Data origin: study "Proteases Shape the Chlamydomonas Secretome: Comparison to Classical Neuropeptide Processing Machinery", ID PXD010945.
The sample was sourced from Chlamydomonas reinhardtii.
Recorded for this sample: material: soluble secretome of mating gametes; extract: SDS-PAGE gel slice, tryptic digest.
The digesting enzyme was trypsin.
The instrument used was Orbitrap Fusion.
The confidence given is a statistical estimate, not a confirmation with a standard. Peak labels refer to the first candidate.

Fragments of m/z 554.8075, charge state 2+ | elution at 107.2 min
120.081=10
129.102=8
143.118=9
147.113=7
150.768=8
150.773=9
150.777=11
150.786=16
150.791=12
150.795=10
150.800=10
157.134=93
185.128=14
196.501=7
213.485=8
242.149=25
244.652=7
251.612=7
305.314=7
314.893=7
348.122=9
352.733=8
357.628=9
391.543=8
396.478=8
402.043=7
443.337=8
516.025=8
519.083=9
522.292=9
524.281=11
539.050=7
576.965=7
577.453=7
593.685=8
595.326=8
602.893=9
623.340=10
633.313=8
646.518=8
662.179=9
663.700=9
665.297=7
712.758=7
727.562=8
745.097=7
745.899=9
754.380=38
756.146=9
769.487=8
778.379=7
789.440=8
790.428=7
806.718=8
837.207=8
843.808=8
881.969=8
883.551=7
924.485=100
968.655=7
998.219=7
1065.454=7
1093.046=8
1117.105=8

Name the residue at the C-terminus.
K = lysine.

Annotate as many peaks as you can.
147.113 y1 +K | 522.292 y4 +DFL | 623.340 y5 +T | 754.380 y6 +M | 924.485 y8 +GI | 185.128 b2 +AI | 242.149 b3 +G | 129.102 y1-H2O | 157.134 a2 | 348.122 int. MTD | 120.081 imm F

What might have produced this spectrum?
AIGIMTDFLK
How sure: 99%

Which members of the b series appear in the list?
b2 and b3.

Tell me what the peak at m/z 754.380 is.
The identity of the m/z 754.380 peak is y6: the last 6 residues (MTDFLK), charge 1+.

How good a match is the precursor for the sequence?
theoretical_mz=554.8072; error=+0.6 ppm.

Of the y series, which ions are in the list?
y1, y4, y5, y6 and y8.